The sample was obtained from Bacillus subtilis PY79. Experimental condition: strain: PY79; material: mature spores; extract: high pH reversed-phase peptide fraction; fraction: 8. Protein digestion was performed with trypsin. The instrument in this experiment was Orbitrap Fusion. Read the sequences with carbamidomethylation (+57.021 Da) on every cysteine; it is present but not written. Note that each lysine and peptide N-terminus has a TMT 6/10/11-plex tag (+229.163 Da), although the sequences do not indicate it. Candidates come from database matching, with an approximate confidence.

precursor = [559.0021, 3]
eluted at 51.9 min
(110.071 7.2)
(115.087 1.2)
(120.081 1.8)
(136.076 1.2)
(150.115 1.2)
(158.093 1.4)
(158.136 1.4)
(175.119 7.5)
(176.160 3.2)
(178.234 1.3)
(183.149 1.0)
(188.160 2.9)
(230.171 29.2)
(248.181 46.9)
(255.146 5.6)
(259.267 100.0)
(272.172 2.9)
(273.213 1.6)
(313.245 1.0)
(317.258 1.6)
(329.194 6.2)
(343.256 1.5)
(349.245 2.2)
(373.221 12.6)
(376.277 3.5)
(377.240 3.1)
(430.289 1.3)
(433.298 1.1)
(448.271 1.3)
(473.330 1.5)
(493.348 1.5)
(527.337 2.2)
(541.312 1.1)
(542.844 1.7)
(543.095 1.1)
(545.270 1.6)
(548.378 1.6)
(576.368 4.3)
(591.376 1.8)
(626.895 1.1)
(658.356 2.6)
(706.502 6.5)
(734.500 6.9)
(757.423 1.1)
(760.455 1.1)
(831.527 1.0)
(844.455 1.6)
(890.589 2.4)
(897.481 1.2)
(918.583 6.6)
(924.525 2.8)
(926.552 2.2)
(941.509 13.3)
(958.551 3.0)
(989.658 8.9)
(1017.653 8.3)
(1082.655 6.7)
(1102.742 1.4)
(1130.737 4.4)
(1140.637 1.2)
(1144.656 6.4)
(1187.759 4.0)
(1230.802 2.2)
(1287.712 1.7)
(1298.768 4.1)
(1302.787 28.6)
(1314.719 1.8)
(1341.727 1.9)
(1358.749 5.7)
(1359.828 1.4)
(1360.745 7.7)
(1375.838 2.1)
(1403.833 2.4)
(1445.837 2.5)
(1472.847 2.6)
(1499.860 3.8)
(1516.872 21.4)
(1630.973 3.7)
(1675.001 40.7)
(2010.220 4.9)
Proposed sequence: FKPSVLGDTPR, probability 99%
Formula: C71[13C]8H129N17[15N]2O20 | Bond coverage: 10 of 10 | Neutral mass: 1673.984 Da | Order not fixed by the main ion series: none
Fragment ions: 120.081: imm. F; 158.093: y1-NH3+; 175.119: y1+; 230.171: tag ion; 255.146: y2-NH3+; 272.172: y2+; 349.245: a1+; 373.221: y3+; 377.240: b1+; 545.270: y5+; 658.356: y6+; 706.502: a2+; 734.500: b2+; 757.423: y7+; 844.455: y8+; 890.589: a4+; 918.583: b4+; 941.509: y9+; 989.658: a5+; 1017.653: b5+; 1102.742: a6+; 1130.737: b6+; 1187.759: b7+; 1298.768: y10+; 1302.787: b8+; 1375.838: a9+; 1403.833: b9+; 1675.001: p+